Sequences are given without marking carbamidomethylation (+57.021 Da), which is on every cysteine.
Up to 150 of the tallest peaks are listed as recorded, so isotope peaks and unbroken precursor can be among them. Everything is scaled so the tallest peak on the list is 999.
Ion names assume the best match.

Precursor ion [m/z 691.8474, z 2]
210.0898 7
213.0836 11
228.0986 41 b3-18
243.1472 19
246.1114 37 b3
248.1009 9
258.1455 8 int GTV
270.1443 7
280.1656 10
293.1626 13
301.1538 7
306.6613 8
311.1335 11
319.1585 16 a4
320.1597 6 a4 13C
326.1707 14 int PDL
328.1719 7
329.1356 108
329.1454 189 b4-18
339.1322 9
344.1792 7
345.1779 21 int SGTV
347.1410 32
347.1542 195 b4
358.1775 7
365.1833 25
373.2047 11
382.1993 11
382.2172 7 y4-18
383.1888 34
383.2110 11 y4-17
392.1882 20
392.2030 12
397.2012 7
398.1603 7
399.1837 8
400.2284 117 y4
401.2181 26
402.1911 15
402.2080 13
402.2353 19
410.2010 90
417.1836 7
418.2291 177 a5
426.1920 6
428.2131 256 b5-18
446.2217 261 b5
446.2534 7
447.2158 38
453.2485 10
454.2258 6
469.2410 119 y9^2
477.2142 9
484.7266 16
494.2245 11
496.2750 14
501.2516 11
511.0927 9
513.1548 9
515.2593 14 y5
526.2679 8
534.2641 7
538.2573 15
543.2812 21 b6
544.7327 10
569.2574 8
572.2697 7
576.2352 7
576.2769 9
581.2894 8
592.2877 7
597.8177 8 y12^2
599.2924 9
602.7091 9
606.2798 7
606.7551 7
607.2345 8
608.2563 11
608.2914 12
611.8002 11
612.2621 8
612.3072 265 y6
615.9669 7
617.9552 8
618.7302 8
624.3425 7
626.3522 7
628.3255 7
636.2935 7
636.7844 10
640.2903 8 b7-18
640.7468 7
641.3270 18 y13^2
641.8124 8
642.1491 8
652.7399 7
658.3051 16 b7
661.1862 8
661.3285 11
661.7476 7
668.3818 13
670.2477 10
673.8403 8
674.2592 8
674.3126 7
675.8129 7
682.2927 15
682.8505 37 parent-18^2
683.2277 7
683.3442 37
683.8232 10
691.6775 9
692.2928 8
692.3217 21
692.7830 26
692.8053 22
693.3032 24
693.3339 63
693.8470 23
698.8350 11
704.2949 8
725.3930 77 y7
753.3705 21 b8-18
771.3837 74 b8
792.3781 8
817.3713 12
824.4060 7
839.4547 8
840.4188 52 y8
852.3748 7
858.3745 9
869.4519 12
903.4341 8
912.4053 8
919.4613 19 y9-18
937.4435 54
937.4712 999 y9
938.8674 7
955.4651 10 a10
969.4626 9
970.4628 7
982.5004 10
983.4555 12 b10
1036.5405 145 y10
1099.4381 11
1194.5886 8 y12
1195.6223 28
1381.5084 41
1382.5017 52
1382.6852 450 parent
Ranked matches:
#1 TSGTVPDLPDPAGR	almost certain, 99%
Modifications: none; Cleavages seen: 10 of 13; From protein: Major facilitator superfamily MFS_1 (Amuc_1424, B2UKX3); Location: 39-52; Measured neutral mass: 1381.680 Da

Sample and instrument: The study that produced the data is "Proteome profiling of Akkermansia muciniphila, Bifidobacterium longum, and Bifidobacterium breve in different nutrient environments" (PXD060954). The sample under study is from Akkermansia muciniphila ATCC BAA-835. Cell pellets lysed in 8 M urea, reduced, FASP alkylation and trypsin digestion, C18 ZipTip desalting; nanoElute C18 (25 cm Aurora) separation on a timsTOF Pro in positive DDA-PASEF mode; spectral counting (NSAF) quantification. Sample conditions: strain: ATCC BAA-835; treatment: monoculture; medium: BHI base medium; material: cell pellet; time: 24 h. Digested with trypsin. The mass spectrometer was timsTOF Pro.